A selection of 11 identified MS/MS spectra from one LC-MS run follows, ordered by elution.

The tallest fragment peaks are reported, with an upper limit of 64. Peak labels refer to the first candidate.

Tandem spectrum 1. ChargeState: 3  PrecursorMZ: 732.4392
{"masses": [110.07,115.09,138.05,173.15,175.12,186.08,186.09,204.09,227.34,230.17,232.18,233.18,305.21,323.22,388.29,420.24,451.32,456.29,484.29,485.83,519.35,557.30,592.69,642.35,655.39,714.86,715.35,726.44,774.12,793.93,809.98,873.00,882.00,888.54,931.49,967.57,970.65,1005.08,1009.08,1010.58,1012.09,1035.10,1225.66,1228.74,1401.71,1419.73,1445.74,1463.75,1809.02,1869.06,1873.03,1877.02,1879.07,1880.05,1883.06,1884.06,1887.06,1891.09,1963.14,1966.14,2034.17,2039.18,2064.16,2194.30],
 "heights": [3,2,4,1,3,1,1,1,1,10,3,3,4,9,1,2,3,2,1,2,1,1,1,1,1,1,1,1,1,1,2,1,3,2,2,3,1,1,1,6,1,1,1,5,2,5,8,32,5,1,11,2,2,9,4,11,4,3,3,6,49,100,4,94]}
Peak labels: 305.21: cleaved tag | 420.24: b1 | 451.32: y1 | 484.29: b3^2 | 485.83: y3^2 | 592.69: y7^3 | 726.44: p-H2O^3 | 873.00: b7^2 | 888.54: y7^2 | 967.57: b3 | 970.65: y3 | 1225.66: b5 | 1228.74: y5
Top hit: [TMTpro]-DK[TMTpro]DEESK[TMTpro]K[TMTpro]
Match confidence: high
Close rivals: none in contention
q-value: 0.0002; Species: Rattus norvegicus

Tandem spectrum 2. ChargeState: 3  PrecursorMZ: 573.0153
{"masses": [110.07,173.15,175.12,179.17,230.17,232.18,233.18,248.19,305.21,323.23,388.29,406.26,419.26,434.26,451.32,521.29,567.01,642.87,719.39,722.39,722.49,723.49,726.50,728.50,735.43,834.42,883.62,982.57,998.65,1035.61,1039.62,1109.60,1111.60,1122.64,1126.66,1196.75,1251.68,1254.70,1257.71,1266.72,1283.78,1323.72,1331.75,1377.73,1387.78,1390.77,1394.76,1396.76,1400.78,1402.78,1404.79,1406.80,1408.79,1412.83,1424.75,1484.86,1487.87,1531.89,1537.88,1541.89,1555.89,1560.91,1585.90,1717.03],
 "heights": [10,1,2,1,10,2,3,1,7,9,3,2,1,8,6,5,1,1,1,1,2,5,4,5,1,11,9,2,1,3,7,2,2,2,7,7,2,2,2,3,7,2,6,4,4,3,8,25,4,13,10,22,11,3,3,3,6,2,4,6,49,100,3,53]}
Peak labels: 305.21: cleaved tag | 406.26: a1 | 434.26: b1 | 451.32: y1 | 521.29: b2 | 567.01: p-H2O^3 | 719.39: b4 | 834.42: b5 | 883.62: y2 | 998.65: y3 | 1196.75: y5 | 1266.72: b6 | 1283.78: y6 | 1717.03: p
Top hit: [TMTpro]-ESPTDK[TMTpro]K[TMTpro]
Match confidence: high
Close rivals: none in contention
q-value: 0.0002; Species: Rattus norvegicus

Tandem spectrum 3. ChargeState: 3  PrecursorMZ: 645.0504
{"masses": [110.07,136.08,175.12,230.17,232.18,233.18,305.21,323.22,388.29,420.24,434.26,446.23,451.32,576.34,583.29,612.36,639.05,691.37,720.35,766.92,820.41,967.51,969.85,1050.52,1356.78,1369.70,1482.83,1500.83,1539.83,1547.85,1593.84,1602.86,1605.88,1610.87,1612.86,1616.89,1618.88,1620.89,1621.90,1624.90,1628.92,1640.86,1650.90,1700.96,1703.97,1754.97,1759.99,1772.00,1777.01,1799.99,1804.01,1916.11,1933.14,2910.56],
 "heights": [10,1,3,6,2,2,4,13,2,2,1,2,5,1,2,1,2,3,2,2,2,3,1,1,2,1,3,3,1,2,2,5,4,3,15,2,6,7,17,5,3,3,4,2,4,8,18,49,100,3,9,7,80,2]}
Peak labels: 305.21: cleaved tag | 420.24: b1 | 451.32: y1 | 576.34: b2 | 639.05: p-H2O^3 | 691.37: b3 | 820.41: b4 | 1050.52: b6 | 1482.83: b7 | 1933.14: p
Top hit: [TMTpro]-DRDEMVK[TMTpro]K[TMTpro]
Match confidence: high
Close rivals: none in contention
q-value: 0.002; Species: Rattus norvegicus

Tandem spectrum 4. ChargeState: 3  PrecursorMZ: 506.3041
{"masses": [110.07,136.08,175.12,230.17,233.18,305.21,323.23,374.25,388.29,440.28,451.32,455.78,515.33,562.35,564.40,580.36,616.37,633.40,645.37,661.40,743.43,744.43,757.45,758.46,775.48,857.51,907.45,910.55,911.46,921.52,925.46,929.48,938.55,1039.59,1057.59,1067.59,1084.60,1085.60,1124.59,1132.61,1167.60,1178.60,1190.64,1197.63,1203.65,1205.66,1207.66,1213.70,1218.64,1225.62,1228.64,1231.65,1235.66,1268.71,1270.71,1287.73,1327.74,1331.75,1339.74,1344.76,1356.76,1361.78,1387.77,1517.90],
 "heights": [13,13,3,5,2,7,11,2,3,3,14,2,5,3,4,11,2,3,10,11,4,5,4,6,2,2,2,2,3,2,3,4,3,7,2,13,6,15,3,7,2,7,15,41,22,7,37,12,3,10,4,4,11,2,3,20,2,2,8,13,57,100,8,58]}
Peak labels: 136.08: immonium Y | 305.21: cleaved tag | 451.32: y1 | 515.33: b2-NH3 | 562.35: y2-H2O | 580.36: y2 | 633.40: a3 | 661.40: b3 | 743.43: y3 | 757.45: b4-NH3
Top hit: [TMTpro]-RAELYEK[TMTpro]
Match confidence: high
Close rivals: none in contention
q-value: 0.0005; Species: Rattus norvegicus

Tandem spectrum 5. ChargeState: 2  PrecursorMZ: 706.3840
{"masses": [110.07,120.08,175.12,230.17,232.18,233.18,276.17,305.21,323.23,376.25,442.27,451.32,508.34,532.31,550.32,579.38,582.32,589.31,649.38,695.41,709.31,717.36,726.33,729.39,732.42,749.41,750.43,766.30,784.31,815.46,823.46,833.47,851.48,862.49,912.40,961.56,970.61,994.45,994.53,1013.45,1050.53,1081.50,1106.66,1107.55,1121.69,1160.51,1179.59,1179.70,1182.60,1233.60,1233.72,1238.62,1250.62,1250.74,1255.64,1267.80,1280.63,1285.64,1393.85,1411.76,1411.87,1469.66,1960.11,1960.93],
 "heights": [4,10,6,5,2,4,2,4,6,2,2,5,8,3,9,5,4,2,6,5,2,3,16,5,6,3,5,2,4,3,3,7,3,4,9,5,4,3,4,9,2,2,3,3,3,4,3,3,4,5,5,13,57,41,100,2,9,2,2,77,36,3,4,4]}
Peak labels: 175.12: y1 | 305.21: cleaved tag | 582.32: b3 | 589.31: y6 | 695.41: b4 | 717.36: y7 | 823.46: b5 | 994.53: b7 | 1050.53: y10 | 1411.76: p
Top hit: [TMTpro]-GGYLQGNVSGR
Match confidence: high
Close rivals: none in contention
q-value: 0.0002

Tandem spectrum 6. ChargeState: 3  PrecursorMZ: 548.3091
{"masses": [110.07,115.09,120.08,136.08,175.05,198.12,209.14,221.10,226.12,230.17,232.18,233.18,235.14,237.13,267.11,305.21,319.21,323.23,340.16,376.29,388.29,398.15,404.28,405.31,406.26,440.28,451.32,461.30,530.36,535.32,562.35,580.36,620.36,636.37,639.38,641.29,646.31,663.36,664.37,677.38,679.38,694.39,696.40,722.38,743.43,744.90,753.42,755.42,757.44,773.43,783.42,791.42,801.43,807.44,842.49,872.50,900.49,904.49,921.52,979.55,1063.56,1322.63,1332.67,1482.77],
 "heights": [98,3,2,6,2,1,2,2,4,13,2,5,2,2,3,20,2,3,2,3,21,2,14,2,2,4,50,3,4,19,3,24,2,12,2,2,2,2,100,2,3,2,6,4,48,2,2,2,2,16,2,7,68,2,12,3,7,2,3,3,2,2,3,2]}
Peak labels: 110.07: immonium H | 136.08: immonium Y | 209.14: HV-CO internal | 237.13: HV internal | 267.11: EH internal | 305.21: cleaved tag | 376.29: a1 | 398.15: MEH internal | 404.28: b1 | 451.32: y1 | 535.32: b2 | 562.35: y2-H2O | 580.36: y2 | 636.37: a3 | 664.37: b3 | 743.43: y3 | 773.43: a4 | 783.42: b4-H2O | 801.43: b4 | 842.49: y4 | 872.50: a5 | 900.49: b5 | 979.55: y5 | 1063.56: b6
Top hit: [TMTpro]-VMEHVYEK[TMTpro]
Match confidence: very high
Close rivals: none in contention
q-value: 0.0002; Species: Rattus norvegicus

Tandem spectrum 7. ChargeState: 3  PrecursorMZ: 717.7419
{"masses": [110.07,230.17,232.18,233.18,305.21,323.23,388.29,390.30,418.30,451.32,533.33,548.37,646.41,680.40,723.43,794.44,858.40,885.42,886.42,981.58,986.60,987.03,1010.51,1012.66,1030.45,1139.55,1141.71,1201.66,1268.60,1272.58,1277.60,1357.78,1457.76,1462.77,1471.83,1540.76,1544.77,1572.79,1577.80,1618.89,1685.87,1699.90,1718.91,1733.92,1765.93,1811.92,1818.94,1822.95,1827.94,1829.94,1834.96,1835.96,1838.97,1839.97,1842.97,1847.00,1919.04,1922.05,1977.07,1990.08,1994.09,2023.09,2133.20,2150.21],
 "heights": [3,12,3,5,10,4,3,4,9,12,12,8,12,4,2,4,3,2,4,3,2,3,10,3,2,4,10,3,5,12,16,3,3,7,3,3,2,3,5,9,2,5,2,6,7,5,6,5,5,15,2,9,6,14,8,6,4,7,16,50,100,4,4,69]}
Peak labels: 305.21: cleaved tag | 390.30: a1 | 418.30: b1 | 451.32: y1 | 533.33: b2 | 680.40: b3 | 794.44: b4 | 1010.51: b6 | 1012.66: y3 | 1139.55: b7 | 1141.71: y4 | 1268.60: b8 | 1357.78: y6 | 1471.83: y7 | 1618.89: y8 | 1733.92: y9
Top hit: [TMTpro]-LDFNTDEEK[TMTpro]K[TMTpro]
Match confidence: very high
Close rivals: none in contention
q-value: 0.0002; Species: Rattus norvegicus

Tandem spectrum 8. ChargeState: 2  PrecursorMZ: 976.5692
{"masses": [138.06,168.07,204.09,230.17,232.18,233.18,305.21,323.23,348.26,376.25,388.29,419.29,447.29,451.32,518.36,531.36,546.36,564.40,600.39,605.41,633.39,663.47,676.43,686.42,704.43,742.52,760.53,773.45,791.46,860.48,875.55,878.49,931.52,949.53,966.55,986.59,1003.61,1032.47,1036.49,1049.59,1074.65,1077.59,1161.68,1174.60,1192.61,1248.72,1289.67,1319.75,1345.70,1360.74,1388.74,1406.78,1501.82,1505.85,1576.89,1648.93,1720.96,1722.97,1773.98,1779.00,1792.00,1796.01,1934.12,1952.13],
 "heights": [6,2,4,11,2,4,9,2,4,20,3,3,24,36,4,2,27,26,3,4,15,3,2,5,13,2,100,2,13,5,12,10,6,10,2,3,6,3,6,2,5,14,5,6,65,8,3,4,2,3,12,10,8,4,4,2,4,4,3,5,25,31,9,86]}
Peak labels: 305.21: cleaved tag | 348.26: a1 | 376.25: b1 | 419.29: a2 | 447.29: b2 | 451.32: y1 | 518.36: a3 | 546.36: b3 | 564.40: y2 | 633.39: b4 | 663.47: y3 | 676.43: a5 | 686.42: b5-H2O | 704.43: b5 | 742.52: y4-H2O | 760.53: y4 | 773.45: b6-H2O | 791.46: b6 | 860.48: b7-H2O | 875.55: y5 | 878.49: b7 | 931.52: b8-H2O | 949.53: b8 | 986.59: y6-NH3 | 1003.61: y6 | 1049.59: a9 | 1074.65: y7 | 1077.59: b9 | 1161.68: y8 | 1174.60: b10-H2O | 1192.61: b10 | 1248.72: y9 | 1289.67: b11 | 1319.75: y10 | 1360.74: a12 | 1388.74: b12 | 1406.78: y11 | 1501.82: b13 | 1505.85: y12 | 1576.89: y13 | 1952.13: p
Top hit: [TMTpro]-AAVSASSAQDPVLK[TMTpro]
Match confidence: very high
Close rivals: none in contention
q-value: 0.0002; Species: Rattus norvegicus

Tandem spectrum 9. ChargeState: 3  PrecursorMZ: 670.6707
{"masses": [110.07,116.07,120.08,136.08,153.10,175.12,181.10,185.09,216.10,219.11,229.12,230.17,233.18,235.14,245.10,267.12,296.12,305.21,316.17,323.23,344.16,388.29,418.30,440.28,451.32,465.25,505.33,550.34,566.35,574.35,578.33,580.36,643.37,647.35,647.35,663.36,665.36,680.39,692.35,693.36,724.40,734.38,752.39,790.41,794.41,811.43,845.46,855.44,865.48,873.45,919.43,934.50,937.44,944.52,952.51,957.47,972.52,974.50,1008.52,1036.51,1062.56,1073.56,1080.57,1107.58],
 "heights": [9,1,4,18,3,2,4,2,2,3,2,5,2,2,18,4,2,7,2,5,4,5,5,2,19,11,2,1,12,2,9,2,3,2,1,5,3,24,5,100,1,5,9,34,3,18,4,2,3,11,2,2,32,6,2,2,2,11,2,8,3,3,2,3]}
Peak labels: 136.08: immonium Y | 229.12: LD internal | 245.10: PM[Oxidation] internal | 305.21: cleaved tag | 344.16: PM[Oxidation]V internal | 451.32: y1 | 465.25: b1 | 550.34: a2 | 566.35: y2 | 578.33: b2 | 663.36: y3-NH3 | 665.36: a3 | 680.39: y3 | 693.36: b3 | 790.41: b4 | 794.41: y4-NH3 | 811.43: y4 | 873.45: b5-CH4SO | 919.43: b5-H2O | 937.44: b5 | 957.47: y5-NH3 | 972.52: b6-CH4SO | 974.50: y5 | 1008.52: a6 | 1036.51: b6 | 1073.56: y6
Top hit: [TMTpro]-C[Carbamidomethyl]LDPM[Oxidation]VYMNDK[TMTpro]
Match confidence: very high
Close rivals: none in contention
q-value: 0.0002; Species: Rattus norvegicus

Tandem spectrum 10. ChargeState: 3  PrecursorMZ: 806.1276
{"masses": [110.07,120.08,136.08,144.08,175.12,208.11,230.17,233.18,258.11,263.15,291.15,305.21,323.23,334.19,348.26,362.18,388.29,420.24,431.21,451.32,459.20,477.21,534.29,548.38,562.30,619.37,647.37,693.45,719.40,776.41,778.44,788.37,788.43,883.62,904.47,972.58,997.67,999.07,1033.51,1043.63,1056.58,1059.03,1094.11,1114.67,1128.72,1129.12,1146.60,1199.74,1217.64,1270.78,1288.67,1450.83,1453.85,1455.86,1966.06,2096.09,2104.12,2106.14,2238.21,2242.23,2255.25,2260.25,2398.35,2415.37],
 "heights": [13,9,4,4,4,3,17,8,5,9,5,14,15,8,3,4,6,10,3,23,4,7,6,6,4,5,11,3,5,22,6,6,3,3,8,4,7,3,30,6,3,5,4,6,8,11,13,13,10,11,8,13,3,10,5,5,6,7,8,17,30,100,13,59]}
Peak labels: 305.21: cleaved tag | 420.24: b1 | 451.32: y1 | 534.29: b2 | 619.37: a3 | 647.37: b3 | 776.41: b4 | 883.62: y2 | 904.47: b5 | 997.67: y3 | 999.07: y12^2 | 1033.51: b6 | 1146.60: b7 | 1199.74: y5 | 1217.64: b8 | 1270.78: y6 | 1288.67: b9 | 1966.06: b12
Top hit: [TMTpro]-DNLEQEIAAMNK[TMTpro]K[TMTpro]
Match confidence: very high
Close rivals: none in contention
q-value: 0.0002; Species: Rattus norvegicus

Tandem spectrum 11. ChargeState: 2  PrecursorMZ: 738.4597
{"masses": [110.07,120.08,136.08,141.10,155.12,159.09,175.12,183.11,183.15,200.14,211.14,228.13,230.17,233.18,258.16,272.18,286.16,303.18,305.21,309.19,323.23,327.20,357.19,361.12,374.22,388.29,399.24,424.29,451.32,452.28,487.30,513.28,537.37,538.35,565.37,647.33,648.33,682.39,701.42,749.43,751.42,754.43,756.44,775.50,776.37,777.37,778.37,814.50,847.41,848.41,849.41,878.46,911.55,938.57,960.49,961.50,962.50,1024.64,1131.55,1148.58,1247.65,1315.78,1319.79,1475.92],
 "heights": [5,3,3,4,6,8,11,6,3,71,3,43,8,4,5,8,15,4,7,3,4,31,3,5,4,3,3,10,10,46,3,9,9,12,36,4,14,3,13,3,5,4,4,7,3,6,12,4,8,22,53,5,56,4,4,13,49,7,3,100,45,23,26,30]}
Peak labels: 120.08: immonium F | 136.08: immonium Y | 305.21: cleaved tag | 399.24: y4-NH3^2 | 424.29: a1 | 451.32: y1 | 452.28: b1 | 537.37: a2 | 538.35: y2 | 565.37: b2 | 701.42: y3 | 775.50: b4 | 814.50: y4 | 911.55: y5 | 938.57: b5 | 1024.64: y6 | 1475.92: p
Top hit: [TMTpro]-FIPLYSK[TMTpro]
Match confidence: very high
Close rivals: none in contention
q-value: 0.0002; Species: Rattus norvegicus

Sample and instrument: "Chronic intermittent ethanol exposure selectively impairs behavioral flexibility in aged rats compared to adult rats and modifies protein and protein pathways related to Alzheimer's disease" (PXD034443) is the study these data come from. The sample comes from Rattus norvegicus. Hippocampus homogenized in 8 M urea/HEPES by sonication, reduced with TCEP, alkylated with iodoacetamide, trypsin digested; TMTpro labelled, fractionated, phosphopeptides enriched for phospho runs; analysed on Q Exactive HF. Recorded for this sample: material: hippocampus; time: young adult (8 weeks old at start); tmt mix: ethanol gavage and water gavage rats; fraction: 2. The proteins had been digested by trypsin. These spectra were measured on Q Exactive HF.